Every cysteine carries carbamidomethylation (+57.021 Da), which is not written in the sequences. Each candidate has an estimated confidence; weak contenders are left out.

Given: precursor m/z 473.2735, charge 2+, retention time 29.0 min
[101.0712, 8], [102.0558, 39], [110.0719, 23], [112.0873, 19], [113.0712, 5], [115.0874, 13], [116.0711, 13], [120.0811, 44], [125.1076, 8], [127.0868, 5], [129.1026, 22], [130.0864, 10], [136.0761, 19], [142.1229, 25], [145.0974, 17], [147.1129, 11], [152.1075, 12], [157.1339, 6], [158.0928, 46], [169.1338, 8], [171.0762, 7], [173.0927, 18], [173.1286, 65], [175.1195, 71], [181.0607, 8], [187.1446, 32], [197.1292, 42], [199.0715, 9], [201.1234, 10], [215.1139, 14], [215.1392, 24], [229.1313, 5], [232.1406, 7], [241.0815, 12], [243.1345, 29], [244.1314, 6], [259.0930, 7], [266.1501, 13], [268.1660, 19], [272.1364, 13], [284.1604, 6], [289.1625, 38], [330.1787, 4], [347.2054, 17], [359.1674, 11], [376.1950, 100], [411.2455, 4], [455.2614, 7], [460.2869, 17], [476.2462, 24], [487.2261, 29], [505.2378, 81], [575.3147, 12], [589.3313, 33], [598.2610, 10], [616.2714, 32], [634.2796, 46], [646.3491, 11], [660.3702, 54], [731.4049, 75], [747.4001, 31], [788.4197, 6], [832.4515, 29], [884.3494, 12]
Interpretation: LTAALETAR
Posterior probability: 0.99
Lower-ranked matches: none
Share of listed intensity explained: 37%; Bonds covered: 7 of 8; Observed mass: 944.532 Da
Fragment ions:
- y7, 731.4049
- y1, 175.1195
- y6, 660.3702
- y1-NH3, 158.0928
- b2-H2O, 197.1292
- E immonium, 102.0558
- y5, 589.3313
- a2, 187.1446
- y8, 832.4515
- b2, 215.1392
- y4, 476.2462
- b3-H2O, 268.1660
- R-NH3 immonium, 112.0873
- y3, 347.2054
- TAA internal, 244.1314
- y2-NH3, 229.1313
- y3-NH3, 330.1787

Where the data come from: Conditions of this sample: material: cell pellet. The peptides come from proteins digested with trypsin. The mass spectrometer used for acquisition was Q Exactive.